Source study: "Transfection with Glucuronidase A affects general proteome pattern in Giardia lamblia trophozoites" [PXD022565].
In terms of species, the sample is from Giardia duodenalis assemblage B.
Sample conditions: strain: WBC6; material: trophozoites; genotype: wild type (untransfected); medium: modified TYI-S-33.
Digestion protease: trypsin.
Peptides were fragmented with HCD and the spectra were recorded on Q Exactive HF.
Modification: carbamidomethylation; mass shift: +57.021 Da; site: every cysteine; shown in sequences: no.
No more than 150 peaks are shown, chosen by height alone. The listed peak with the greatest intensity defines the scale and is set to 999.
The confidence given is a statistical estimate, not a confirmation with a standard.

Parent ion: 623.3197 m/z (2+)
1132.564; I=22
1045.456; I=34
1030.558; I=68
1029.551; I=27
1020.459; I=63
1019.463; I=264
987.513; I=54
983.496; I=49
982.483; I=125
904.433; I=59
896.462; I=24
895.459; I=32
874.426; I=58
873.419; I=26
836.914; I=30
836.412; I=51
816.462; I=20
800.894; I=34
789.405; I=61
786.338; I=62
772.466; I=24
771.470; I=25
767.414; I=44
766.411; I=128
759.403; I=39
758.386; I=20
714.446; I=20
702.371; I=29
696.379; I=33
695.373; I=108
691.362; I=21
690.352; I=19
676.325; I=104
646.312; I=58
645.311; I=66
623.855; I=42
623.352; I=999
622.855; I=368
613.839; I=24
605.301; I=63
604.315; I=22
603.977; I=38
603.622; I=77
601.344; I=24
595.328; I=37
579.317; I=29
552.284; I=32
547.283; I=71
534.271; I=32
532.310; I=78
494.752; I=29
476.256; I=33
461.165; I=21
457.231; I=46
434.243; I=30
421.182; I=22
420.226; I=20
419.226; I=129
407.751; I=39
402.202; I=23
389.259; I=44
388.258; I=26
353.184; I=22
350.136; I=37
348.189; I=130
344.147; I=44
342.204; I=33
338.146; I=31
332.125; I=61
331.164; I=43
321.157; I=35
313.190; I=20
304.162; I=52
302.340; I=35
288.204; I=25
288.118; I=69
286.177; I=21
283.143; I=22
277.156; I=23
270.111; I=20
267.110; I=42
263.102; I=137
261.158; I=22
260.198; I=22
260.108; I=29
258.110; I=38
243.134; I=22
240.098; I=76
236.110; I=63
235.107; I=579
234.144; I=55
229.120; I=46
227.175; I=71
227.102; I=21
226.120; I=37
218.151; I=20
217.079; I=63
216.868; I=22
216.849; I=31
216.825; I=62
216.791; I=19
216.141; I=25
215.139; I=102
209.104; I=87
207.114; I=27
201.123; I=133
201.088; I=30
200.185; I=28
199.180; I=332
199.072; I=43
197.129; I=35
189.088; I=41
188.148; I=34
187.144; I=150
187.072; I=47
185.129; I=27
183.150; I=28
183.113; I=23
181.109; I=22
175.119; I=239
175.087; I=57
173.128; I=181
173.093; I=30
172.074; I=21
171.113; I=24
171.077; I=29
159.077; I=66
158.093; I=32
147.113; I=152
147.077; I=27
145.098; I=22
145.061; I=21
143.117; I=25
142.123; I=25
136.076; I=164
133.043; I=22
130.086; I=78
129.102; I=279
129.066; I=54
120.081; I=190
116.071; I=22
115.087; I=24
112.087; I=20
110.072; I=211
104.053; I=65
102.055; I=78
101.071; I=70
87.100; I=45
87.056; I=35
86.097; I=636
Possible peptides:
* LIDDLEATAER | high
Modifications: none | Elemental formula: C52H88N14O21 | Calculated monoisotopic mass: 1244.6248 Da | Intensity explained: 22% | Backbone bonds with an ion: 8 of 10 | Order not shown by the fragments: A7-A9
Labelled peaks: 86.097: Imm-L/I, 87.100: Imm-L/I iso1, 102.055: Imm-E, 112.087: Imm-R-NH3, 158.093: y1-NH3, 175.119: y1, 199.180: a2, 200.185: a2 iso1, 227.175: b2, 304.162: y2, 342.204: b3, 344.147: internal-IDD, 457.231: b4, 547.283: y5, 676.325: y6, 789.405: y7, 904.433: y8, 1019.463: y9, 1020.459: y9 iso1, 1132.564: y10